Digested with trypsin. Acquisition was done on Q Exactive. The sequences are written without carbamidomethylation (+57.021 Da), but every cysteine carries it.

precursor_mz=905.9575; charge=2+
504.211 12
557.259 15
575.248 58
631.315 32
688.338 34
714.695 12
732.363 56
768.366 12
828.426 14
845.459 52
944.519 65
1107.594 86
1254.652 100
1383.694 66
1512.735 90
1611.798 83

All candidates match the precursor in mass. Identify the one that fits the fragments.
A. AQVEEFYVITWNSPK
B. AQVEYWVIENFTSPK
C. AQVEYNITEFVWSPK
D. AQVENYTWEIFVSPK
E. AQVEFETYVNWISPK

A, peptide AQVEEFYVITWNSPK.

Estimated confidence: firm, 99%
Fragment ions:
m/z 557.259: b5
m/z 631.315: y5
m/z 732.363: y6
m/z 828.426: y7-NH3
m/z 845.459: y7
m/z 944.519: y8
m/z 1107.594: y9
m/z 1254.652: y10
m/z 1383.694: y11
m/z 1512.735: y12
m/z 1611.798: y13